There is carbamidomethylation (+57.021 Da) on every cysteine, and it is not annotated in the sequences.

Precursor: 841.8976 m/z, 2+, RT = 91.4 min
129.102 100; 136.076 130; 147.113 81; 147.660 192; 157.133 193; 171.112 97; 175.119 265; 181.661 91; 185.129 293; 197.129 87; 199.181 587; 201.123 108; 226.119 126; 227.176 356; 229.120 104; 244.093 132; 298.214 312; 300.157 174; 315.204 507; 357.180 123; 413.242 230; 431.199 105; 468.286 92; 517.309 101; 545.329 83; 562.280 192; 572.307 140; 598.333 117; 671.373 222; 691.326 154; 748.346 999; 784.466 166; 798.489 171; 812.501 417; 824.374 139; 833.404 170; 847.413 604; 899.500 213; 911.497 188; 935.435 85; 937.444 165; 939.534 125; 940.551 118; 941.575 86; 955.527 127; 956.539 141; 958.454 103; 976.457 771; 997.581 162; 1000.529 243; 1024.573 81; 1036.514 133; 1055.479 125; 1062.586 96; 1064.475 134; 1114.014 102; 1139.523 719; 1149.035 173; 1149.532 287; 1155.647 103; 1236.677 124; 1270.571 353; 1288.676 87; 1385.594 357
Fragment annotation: 175.12 is y_1 +R; 562.28 is y_4 +QMQ; 691.33 is y_5 +E; 748.35 is y_6 +G; 847.41 is y_7 +V; 976.46 is y_8 +E; 1139.52 is y_9 +Y; 1270.57 is y_10 +M; 1385.59 is y_11 +D; 185.13 is b_2 +LA; 298.21 is b_3 +L; 413.24 is b_4 +D; 958.45 is y_8-H2O; 157.13 is a_2; 201.12 is internal LD-CO; 229.12 is internal LD; 300.16 is internal ALD; 431.20 is internal ALDM; 136.08 is immonium Y
Call: LALDMYEVGEQMQR
Chance of being right: 99%
Elemental formula: C71H115N19O24S2
Calculated mass: 1681.7804 Da
Mass error: +0.2 ppm
Source protein: Conserved protein (Rv0078B, I6X8G2)
Position in protein: 12-25
Protein's organism: Mycobacterium tuberculosis
Order not fixed by the main ion series: L1-A2, Q11-Q13
Probable second peptide in the scan: GADM[Oxidation]VFVTAGEGGGTGTGGAPVVASIAR [z=3] - 244.09 is b_3; 517.31 is y_5; 812.50 is y_8; 997.58 is y_11

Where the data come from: The sample was sourced from Mycobacterium tuberculosis H37Rv. Peptides were generated by digestion with trypsin. MS/MS acquired on Orbitrap Eclipse.